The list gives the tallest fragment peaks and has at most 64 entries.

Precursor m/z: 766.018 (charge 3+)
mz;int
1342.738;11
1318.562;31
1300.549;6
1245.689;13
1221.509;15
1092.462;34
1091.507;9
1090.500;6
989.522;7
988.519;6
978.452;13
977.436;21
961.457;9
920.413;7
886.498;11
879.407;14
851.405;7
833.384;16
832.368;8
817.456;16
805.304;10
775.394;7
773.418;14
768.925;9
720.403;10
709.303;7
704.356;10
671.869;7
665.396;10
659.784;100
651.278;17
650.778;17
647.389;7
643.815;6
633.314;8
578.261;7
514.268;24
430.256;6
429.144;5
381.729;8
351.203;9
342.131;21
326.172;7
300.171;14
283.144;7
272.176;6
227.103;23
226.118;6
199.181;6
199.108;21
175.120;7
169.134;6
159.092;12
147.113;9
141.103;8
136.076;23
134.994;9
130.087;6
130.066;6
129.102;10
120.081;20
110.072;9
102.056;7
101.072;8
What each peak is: Imm-E 102.056 | Imm-F 120.081 | y1-H2O 129.102 | y1-NH3 130.087 | Imm-Y 136.076 | y1 147.113 | Imm-W 159.092 | int. PE-CO 199.108 | int. PE 227.103 | a2 272.176 | b2 300.171 | int. VPE 326.172 | int. PED 342.131 | y3 351.203 | y4 514.268 | b4 578.261 | y12-H2O^2 650.778 | y12-H2O^2 M+1 651.278 | y12^2 659.784 | b5 709.303 | y7 833.384 | b7 879.407 | y8 920.413 | y9 977.436 | y10 1092.462 | y11 1221.509 | y12-H2O 1300.549 | y12 1318.562
Potential peptides:
  LWYDMLGVPEDGSGFDYGFK, probability 0.99
PTMs: none
Formula: C108H146N22O32S
Organism: Homo sapiens

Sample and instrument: The sample was taken from Homo sapiens. Experimental condition: strain: U2OS; material: cells; method: Q Exactive HF. Enzymatic digestion was performed using trypsin. Fragment ions were generated by HCD.